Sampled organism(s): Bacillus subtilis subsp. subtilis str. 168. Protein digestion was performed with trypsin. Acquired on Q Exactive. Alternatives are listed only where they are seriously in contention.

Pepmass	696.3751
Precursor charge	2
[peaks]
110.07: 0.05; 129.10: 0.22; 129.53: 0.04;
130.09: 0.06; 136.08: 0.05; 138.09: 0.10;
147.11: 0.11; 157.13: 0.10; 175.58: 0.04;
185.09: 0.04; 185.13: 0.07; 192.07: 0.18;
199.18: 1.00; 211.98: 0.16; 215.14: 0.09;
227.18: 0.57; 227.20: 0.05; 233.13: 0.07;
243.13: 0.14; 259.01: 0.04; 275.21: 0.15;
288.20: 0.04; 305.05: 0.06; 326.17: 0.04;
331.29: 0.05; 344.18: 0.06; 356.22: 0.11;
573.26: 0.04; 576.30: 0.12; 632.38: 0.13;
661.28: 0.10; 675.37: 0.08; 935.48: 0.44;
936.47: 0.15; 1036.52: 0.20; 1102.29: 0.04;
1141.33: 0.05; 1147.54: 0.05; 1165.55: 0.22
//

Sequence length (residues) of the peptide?
Residue count: 12.

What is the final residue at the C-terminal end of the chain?
Lysine (K).

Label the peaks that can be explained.
147.11 -> y1+ +K; 275.21 -> y2+ +K; 576.30 -> y5+ +GED; 675.37 -> y6+ +V; 935.48 -> y8+ +PY; 1036.52 -> y9+ +T; 227.18 -> b2+ +IL; 356.22 -> b3+ +E; 129.10 -> y1-H2O+; 130.09 -> y1-NH3+; 199.18 -> a2+; 215.14 -> int(LE-CO); 243.13 -> int(LE); 326.17 -> int(LET-H2O); 344.18 -> int(LET); 661.28 -> int(PYVGED); 136.08 -> immonium Y

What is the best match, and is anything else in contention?
ILETPYVGEDKK
Match confidence: 99%

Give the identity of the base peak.
The ion observed at m/z 199.18 is a2+. It represents the first 2 residues (IL), charge 1+, minus CO.

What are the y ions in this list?
y1, y2, y5, y6, y8 and y9.

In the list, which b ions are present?
b2 and b3.